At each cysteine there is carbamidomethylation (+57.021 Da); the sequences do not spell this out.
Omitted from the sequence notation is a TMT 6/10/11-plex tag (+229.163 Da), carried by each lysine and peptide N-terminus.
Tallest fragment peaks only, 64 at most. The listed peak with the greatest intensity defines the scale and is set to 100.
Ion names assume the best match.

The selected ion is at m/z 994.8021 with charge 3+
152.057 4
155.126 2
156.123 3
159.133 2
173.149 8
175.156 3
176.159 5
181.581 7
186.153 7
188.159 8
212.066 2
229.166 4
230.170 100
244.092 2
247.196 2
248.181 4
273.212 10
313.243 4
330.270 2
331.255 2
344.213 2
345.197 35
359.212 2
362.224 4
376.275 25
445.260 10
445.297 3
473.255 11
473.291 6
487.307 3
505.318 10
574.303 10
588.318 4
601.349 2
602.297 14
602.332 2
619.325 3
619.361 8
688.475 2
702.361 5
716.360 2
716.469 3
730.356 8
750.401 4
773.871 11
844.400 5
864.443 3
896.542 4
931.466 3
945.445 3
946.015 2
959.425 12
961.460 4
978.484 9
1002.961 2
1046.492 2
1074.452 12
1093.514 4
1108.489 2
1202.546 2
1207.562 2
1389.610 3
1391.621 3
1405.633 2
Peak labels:
* 376.275 = y1
* 505.318 = y2
* 619.361 = y3
* 750.401 = y4
* 864.443 = y5
* 978.484 = y6
* 1093.514 = y7
* 1207.562 = y8
* 345.197 = b1
* 473.255 = b2
* 602.297 = b3
* 730.356 = b4
* 844.400 = b5
* 959.425 = b6
* 1074.452 = b7
* 716.360 = b8^2
* 773.871 = b9^2
* 945.445 = b12^2
* 1002.961 = b13^2
* 487.307 = y2-H2O
* 601.349 = y3-H2O
* 602.332 = y3-NH3
* 961.460 = y6-NH3
* 1108.489 = b15-NH3^2
* 445.260 = a2
* 574.303 = a3
* 702.361 = a4
* 244.092 = internal-DQ
* 445.297 = internal-DK-CO
* 473.291 = internal-DK
* 588.318 = internal-DDK
* 230.170 = intact tag
ID: DQEQNDDKDQTNDNNMNEK
Confidence: high, 99%
Modified residues: only the fixed ones
Molecular formula: C110[13C]12H195N32[15N]3O49S
Precursor error: -1.1 ppm
Share of listed intensity explained: 75%
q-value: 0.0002
Protein match: Heat shock protein 110 (PF3D7_0708800, Q8IC01)
Location: 557-575
Residues the ladder does not order: Q10-T11

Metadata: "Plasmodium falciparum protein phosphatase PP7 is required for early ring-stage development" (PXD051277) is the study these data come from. Sample organism: Plasmodium falciparum 3D7. The sample: strain: 3D7 DiCre PP7-HA:loxP; material: schizonts (saponin-lysed parasite pellet); medium: RPMI 1640 with Albumax II in human erythrocytes; extract: SMOAC phosphopeptide enrichment, basic reversed-phase fractionation; tmt channels: vehicle (DMSO) vs rapamycin-induced PP7 disruption, 5 each; fraction: fraction 4. Digestion was done with trypsin. Mass spectrometer: Orbitrap Eclipse. Fragmentation method: HCD.